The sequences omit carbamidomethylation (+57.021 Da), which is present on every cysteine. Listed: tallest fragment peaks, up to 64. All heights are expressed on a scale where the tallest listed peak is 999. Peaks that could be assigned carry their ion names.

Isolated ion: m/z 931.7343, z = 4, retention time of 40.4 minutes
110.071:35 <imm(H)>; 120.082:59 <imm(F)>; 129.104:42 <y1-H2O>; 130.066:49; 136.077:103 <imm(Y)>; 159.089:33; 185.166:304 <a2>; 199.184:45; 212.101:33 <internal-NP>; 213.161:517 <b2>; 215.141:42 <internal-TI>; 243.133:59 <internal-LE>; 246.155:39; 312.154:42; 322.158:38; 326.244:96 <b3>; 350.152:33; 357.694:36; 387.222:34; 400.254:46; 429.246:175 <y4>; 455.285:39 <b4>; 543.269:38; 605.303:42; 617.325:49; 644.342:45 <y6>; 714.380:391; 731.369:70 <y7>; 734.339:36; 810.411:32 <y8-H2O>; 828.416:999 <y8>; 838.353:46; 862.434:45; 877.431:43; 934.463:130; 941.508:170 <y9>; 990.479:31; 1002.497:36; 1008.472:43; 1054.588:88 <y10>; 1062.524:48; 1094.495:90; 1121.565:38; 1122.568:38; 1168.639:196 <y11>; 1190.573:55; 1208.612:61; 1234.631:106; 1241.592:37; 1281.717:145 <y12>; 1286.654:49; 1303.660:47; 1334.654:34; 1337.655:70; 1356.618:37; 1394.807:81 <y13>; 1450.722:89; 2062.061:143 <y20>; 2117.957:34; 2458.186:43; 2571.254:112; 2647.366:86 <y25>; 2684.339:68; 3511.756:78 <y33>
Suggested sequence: VLLESGYTTIHTSIFPGSDSSHLLNLLPSTNPNAK - probable
PTMs: none | Molecular formula: C166H263N43O54 | Calculated mass: 3722.9156 Da | Backbone bonds with an ion: 14 of 34 | Protein: Cinnamoyl-CoA reductase 1 (E5676_scaffold119G00690, A0A5A7UZ01) | Residues: 26-60

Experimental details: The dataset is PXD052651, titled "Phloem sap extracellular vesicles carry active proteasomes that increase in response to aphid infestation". The biological source of the sample is Cucumis melo var. momordica. Conditions of this sample: material: phloem sap extracellular vesicles. Digestion of the proteins employed trypsin. Spectra from TripleTOF 5600.